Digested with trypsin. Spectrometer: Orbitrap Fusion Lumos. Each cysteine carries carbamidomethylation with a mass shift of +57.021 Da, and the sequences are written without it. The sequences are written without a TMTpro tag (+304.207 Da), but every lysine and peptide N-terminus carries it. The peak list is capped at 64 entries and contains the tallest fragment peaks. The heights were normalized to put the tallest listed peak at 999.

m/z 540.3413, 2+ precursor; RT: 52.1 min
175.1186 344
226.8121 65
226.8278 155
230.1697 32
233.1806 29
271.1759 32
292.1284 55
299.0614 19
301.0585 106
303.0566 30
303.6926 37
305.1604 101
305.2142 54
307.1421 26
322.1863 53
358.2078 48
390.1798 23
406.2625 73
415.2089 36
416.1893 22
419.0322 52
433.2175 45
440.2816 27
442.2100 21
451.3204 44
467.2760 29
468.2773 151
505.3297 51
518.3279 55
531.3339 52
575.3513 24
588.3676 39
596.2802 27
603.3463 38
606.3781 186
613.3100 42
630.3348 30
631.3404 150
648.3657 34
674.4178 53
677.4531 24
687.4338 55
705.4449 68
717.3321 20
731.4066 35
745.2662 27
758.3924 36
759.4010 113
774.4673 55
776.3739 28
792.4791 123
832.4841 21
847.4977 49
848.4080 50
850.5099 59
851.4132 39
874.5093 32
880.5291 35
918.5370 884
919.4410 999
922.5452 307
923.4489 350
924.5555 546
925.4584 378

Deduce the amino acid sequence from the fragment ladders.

The neutral mass calculated from the precursor m/z 540.3413 and charge 2+ is 1078.668 Da.

We read the y series from the C-terminus, starting from water plus a proton (19.018):
y1 175.1186: +156.1008 = R
y? 575.3513: +400.2327 = a gap, not read here
y? 674.4178: +99.0665 = V
MH+ exceeds the last y ion by 405.26, corresponding to T with the terminal +304.21

Take a proton (1.007) as the start and read the b series from the N-terminus:
b1 406.2625: +405.2552 = T with the terminal +304.21
b2 505.3297: +99.0672 = V
b3 606.3781: +101.0484 = T
b4 705.4449: +99.0668 = V
b5 792.4791: +87.0342 = S
Mass difference, last b ion to MH+ minus H2O: 269.19 = a gap (could be L/I + R, in either order)

Joining the ladders at b 792.4791 and y 175.1186: 113.08 = L/I

Assigned peptide TVTVSLR, theoretical mass 1078.667 Da. The ladders do not distinguish L from I.

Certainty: firm, 99%
Fragment annotation: y1 (175.12) | y2-NH3 (271.18) | cleaved tag (305.21) | y3-NH3 (358.21) | b1 (406.26) | b2 (505.33) | p-H2O 2+ (531.33) | y5 (575.35) | b3-H2O (588.37) | b3 (606.38) | y6 (674.42) | a4 (677.45) | b4-H2O (687.43) | b4 (705.44) | b5-H2O (774.47) | b5 (792.48)